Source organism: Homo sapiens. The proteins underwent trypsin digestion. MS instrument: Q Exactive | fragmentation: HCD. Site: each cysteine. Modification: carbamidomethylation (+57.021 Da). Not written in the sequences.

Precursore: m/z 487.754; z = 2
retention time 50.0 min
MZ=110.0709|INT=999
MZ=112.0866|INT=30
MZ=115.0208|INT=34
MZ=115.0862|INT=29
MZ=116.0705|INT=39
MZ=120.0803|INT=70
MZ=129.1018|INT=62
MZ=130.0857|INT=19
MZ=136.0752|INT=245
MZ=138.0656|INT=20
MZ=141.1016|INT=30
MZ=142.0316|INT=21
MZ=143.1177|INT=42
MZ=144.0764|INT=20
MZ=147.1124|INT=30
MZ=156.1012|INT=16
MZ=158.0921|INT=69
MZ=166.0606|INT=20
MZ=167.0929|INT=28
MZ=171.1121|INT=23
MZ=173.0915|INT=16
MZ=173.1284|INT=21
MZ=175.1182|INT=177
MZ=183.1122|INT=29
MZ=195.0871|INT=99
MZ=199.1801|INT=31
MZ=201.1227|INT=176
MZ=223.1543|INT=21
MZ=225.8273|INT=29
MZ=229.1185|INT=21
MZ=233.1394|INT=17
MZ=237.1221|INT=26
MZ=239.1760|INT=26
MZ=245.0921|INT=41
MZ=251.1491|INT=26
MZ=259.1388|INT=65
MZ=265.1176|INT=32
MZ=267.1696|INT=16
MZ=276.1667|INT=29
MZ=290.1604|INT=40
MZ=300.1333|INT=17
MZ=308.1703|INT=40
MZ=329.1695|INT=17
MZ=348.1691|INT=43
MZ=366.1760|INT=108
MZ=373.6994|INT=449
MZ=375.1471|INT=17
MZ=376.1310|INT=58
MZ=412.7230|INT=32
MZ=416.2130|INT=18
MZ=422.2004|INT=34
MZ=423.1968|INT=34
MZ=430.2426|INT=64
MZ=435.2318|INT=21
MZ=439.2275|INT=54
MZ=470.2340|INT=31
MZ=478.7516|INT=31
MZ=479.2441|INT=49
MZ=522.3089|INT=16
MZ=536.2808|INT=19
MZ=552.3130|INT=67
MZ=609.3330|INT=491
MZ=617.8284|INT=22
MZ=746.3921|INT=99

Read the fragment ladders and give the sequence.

A precursor at m/z 487.754 with charge 2+ means a neutral mass of 973.493 Da.

The y series is read from the C-terminus and starts from water plus a proton (19.018):
y1 175.1182: +156.1004 = R
y2 276.1667: +101.0485 = T
y3 439.2275: +163.0608 = Y
y4 552.3130: +113.0855 = L/I
y5 609.3330: +57.0200 = G
y6 746.3921: +137.0591 = H
Step from the final y ion to the whole peptide (MH+): 228.11 = maybe D + L/I, or E + V, or M + P; order not shown

Here is the b series, read from the N-terminus and starting from a proton (1.007):
b2 229.1185: +228.1112 = maybe D + L/I, or E + V, or M + P; order not shown
b3 366.1760: +137.0575 = H
b4 423.1968: +57.0208 = G
b5 536.2808: +113.0840 = L/I
Difference between MH+ less water and the last b ion: 420.21 = an unresolved gap

Partial sequence: <228.1112>HGLYTR. Any L could be I.

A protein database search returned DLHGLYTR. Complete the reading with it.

The gap of 228.1112 is DL, calculated 228.111.
Peptide mass: 973.498 Da (calculated).

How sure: secure
What each peak is:
immonium H: 110.0709
immonium R-NH3: 112.0866
immonium Y: 136.0752
GL-CO internal: 143.1177
y1-NH3: 158.0921
HG-CO internal: 167.0929
GL internal: 171.1121
y1: 175.1182
HG internal: 195.0871
a2: 201.1227
LH-CO internal: 223.1543
b2: 229.1185
YT-CO internal: 237.1221
LH internal: 251.1491
y2-NH3: 259.1388
YT internal: 265.1176
y2: 276.1667
LHG internal: 308.1703
b3-H2O: 348.1691
b3: 366.1760
y6++: 373.6994
y3-NH3: 422.2004
b4: 423.1968
y7++: 430.2426
y3: 439.2275
parent-H2O++: 478.7516
parent-NH3++: 479.2441
b5: 536.2808
y4: 552.3130
y5: 609.3330
y6: 746.3921